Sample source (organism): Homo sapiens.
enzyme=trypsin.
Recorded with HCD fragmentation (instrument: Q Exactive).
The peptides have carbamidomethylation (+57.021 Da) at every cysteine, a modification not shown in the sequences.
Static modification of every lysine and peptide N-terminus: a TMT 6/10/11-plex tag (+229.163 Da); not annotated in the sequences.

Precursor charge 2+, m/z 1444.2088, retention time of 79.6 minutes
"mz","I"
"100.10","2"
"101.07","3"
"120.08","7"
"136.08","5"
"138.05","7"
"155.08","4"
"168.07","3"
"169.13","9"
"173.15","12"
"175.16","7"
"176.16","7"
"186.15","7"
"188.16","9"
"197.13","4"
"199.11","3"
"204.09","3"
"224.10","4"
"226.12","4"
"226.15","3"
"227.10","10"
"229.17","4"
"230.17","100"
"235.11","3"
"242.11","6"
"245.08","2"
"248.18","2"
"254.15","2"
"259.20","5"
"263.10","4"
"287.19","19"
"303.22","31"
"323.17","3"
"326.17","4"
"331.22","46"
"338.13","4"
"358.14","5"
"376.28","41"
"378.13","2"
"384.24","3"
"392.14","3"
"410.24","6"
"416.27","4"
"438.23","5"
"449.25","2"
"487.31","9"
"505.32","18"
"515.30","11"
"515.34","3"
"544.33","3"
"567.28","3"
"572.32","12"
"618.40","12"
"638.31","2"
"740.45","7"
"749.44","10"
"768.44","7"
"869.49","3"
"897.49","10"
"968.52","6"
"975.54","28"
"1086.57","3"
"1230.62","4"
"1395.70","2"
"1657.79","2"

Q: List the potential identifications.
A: TPSGPVEAFDFDEYQPEMLEK
ID confidence: 99%

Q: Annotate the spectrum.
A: y1 (376.28) | y2 (505.32) | y3 (618.40) | y4 (749.44) | y6 (975.54) | y9 (1395.70) | y11 (1657.79) | b1 (331.22) | b3 (515.30) | b4 (572.32) | b6 (768.44) | b7 (897.49) | b8 (968.52) | b10 (1230.62) | y7-NH3 (1086.57) | a1 (303.22) | a3 (487.31) | a4 (544.33) | a6 (740.45) | a7 (869.49) | internal GP (155.08) | internal PV-CO (169.13) | internal PV (197.13) | internal PE-CO (199.11) | internal PSG-H2O (224.10) | internal QP (226.12) | internal PE (227.10) | internal FD-CO (235.11) | internal PSG (242.11) | internal DE (245.08) | internal GPV (254.15) | internal FD (263.10) | internal PVE (326.17) | internal PEM (358.14) | internal DFD (378.13) | internal FDE (392.14) | internal PSGPV (438.23) | internal PSGPVE (567.28) | Imm-Q (101.07) | Imm-F (120.08) | Imm-Y (136.08) | intact tag (230.17)

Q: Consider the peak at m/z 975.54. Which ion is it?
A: mz=975.54; ion=y6; description=the last 6 residues (PEMLEK), charge 1+

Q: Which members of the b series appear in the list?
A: b1, b3, b4, b6, b7, b8 and b10.